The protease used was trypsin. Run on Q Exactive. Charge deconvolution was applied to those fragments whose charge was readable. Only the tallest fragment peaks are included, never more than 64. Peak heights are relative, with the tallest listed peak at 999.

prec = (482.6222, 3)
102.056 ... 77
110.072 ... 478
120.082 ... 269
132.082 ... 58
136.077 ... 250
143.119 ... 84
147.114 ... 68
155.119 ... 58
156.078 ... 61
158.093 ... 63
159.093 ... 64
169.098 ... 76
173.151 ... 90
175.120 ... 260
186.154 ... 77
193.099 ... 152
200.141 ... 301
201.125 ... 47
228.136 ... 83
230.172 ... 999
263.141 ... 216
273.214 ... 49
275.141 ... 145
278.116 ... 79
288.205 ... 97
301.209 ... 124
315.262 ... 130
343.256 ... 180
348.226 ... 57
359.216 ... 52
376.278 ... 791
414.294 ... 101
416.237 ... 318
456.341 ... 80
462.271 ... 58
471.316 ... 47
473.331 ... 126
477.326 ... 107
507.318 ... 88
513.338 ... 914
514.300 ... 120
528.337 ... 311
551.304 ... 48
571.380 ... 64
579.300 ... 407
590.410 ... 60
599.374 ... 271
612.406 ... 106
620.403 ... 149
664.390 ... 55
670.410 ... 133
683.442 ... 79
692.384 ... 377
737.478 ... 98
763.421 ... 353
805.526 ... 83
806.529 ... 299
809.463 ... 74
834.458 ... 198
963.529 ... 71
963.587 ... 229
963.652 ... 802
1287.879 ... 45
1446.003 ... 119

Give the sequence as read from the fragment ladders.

The uncharged mass of the precursor at m/z 482.6222 (3+) is 1444.845 Da.

From the C-terminus, the y series, with water plus one proton (19.018) as its origin:
y1 376.278: +357.260 = K(+229.16)
y2 513.338: +137.060 = H
y3 612.406: +99.068 = V
y4 683.442: +71.036 = A
Delta mass, final y ion to intact peptide (MH+): 762.41 = a gap, not read here

b ions: N-terminus first, starting mass one proton (1.007):
b1 301.209: +300.202 = A with the terminal +229.16
b2 416.237: +115.028 = D
b3 579.300: +163.063 = Y
b4 692.384: +113.084 = L/I
b5 763.421: +71.037 = A
b6 834.458: +71.037 = A
Last b -> MH+ - H2O (whole peptide): 593.38 = a gap, not read here

Assigned peptide [+229.1629]-ADYLAAVHK[+229.1629], theoretical mass 1444.844 Da. The ladders do not distinguish L from I.

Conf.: firm
Interpreted peaks:
m/z 110.072: imm(H)
m/z 136.077: imm(Y)
m/z 230.172: cleaved tag
m/z 273.214: a1
m/z 301.209: b1
m/z 376.278: y1
m/z 416.237: b2
m/z 513.338: y2
m/z 551.304: a3
m/z 579.300: b3
m/z 612.406: y3
m/z 664.390: a4
m/z 683.442: y4
m/z 692.384: b4
m/z 763.421: b5
m/z 834.458: b6